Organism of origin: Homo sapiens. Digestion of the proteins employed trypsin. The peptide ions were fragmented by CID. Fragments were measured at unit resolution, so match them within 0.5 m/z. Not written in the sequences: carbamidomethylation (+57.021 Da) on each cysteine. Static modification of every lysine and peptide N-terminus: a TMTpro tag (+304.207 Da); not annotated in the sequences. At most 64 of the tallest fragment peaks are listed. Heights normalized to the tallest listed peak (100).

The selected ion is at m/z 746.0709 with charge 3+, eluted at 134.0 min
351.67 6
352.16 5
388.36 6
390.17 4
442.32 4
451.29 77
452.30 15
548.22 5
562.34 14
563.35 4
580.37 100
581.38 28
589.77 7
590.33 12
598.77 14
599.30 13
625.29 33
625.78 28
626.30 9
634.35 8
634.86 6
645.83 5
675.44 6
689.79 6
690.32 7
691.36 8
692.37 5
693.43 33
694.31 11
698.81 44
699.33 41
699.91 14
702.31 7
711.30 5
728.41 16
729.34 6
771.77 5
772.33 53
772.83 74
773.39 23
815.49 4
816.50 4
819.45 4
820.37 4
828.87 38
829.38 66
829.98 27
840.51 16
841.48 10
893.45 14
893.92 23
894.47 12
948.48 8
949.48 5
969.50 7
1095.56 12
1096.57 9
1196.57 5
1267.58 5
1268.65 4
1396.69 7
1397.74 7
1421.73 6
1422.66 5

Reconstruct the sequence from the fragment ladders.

The 3+ precursor ion, m/z 746.0709, has neutral mass 2235.191 Da.

y ions in order from the C-terminus, measured from water plus a proton (19.018):
y1 451.29: +432.27 = K(+304.21)
y2 580.37: +129.08 = E
y3 693.43: +113.06 = L/I
y4 840.51: +147.08 = F
y5 969.50: +128.99 = E
From the end of the y ladder to the whole peptide (MH+): 1266.70 = an unassigned stretch

The b series is read from the N-terminus and starts from a proton (1.007):
b(n) 691.36: +690.35 = an unassigned stretch
b(n) 819.45: +128.09 = Q
b(n) 948.48: +129.03 = E
b(n) 1095.56: +147.08 = F
b(n) 1196.57: +101.01 = T
b(n) 1267.58: +71.01 = A
b(n) 1396.69: +129.11 = E

From these steps alone: [gap 690.35]QEFTAEFLEK. Leu and Ile weigh the same, so both are written L.

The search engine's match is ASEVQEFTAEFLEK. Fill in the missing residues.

Gap 690.35 -> [TMTpro]-ASEV (690.387)
The peptide's calculated mass is 2235.192 Da.

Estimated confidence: almost certain, 99%
Peak annotations: 451.29 -> y1 | 452.30 -> y1 M+1 | 548.22 -> b7^2 | 562.34 -> y2-H2O or y7-H2O^2 | 580.37 -> y2 | 581.38 -> y2 M+1 | 589.77 -> b8-H2O^2 | 598.77 -> b8^2 | 625.29 -> b9-H2O^2 | 634.35 -> b9^2 | 675.44 -> y3-H2O | 691.36 -> b4 | 692.37 -> b4 M+1 | 693.43 -> y3 | 694.31 -> y3 M+1 | 698.81 -> b10^2 | 772.83 -> b11^2 | 819.45 -> b5 | 829.38 -> b12^2 | 840.51 -> y4 | 841.48 -> y4 M+1 | 893.92 -> b13^2 | 948.48 -> b6 | 949.48 -> b6 M+1 | 969.50 -> y5 | 1095.56 -> b7 | 1096.57 -> b7 M+1 | 1196.57 -> b8 | 1267.58 -> b9 | 1268.65 -> b9 M+1 | 1396.69 -> b10 | 1397.74 -> b10 M+1